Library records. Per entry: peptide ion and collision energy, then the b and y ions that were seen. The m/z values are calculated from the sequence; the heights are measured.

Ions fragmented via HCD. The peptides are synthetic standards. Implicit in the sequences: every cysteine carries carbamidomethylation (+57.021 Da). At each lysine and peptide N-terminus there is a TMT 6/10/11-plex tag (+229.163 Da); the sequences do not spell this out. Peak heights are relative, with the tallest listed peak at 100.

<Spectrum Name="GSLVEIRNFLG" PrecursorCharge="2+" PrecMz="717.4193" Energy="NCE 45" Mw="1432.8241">
<peak_mz>189.123 287.192 374.224 487.308 492.806 549.827 586.376 606.336 623.361 715.419 719.420 828.503 848.462 947.531 1060.615 1147.647</peak_mz>
<intensity>6.0 19.0 49.0 100.0 9.0 4.0 76.0 8.0 1.0 97.0 36.0 14.0 4.0 3.0 5.0 2.0</intensity>
<assignment>"y2" "b1" "b2" "b3" "b7++" "b8++" "b4" "y5" "b9++" "b5" "y6" "b6" "y7" "y8" "y9" "y10"</assignment>
</Spectrum>

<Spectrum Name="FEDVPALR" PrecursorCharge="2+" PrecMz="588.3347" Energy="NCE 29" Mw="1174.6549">
<peak_mz>175.119 377.239 456.293 506.281 555.361 621.308 670.388 720.377 799.431 888.466 1001.551</peak_mz>
<intensity>26.0 6.0 8.0 7.0 100.0 98.0 6.0 27.0 7.0 18.0 15.0</intensity>
<assignment>"y1" "b1" "y4" "b2" "y5" "b3" "y6" "b4" "y7" "b6" "b7"</assignment>
</Spectrum>

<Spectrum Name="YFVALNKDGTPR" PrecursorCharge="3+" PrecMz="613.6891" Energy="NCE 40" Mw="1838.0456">
<peak_mz>175.119 272.172 373.219 393.234 430.241 451.766 508.788 540.302 545.268 565.330 600.849 639.370 647.900 650.383 705.413 710.407 723.917 733.924 784.448 823.492 832.974 902.526 937.534 1016.569 1129.653 1200.690 1299.758</peak_mz>
<intensity>40.0 26.0 4.0 46.0 100.0 3.0 3.0 50.0 6.0 4.0 5.0 41.0 6.0 10.0 28.0 50.0 18.0 10.0 7.0 14.0 7.0 6.0 8.0 7.0 8.0 13.0 7.0</intensity>
<assignment>"y1" "y2" "y3" "b1" "y4" "y6++" "y7++" "b2" "y5" "y8++" "y9++" "b3" "b7++" "y10++" "b8++" "b4" "y11++" "b9++" "b10++" "b5" "b11++" "y6" "b6" "y7" "y8" "y9" "y10"</assignment>
</Spectrum>

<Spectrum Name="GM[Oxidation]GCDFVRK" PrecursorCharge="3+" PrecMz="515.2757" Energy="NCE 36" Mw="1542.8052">
<peak_mz>266.692 287.192 316.226 376.276 389.760 434.227 447.274 491.249 527.289 555.800 651.279 766.306 913.375</peak_mz>
<intensity>2.0 3.0 2.0 20.0 100.0 1.0 3.0 2.0 2.0 26.0 1.0 11.0 3.0</intensity>
<assignment>"y2++" "b1" "y3++" "y1" "y4++" "b2" "y5++" "b3" "y6++" "y7++" "b4" "b5" "b6"</assignment>
</Spectrum>

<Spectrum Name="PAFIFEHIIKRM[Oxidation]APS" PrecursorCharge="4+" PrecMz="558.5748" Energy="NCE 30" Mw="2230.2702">
<peak_mz>106.050 203.103 274.140 398.260 433.259 467.771 476.273 524.313 525.296 536.295 545.328 552.341 562.990 580.855 592.837 649.384 658.413 677.066 713.906 787.440 805.481 843.982 934.534</peak_mz>
<intensity>2.0 20.0 2.0 23.0 32.0 4.0 8.0 37.0 23.0 39.0 100.0 5.0 5.0 52.0 6.0 73.0 79.0 9.0 39.0 45.0 21.0 5.0 23.0</intensity>
<assignment>"y1" "y2" "y3" "b2" "y9+++" "y6++" "y10+++" "y7++" "y11+++" "b7++" "b3" "b10+++" "y12+++" "y8++" "b8++" "y9++" "b4" "b13+++" "y10++" "y11++" "b5" "y12++" "y6"</assignment>
</Spectrum>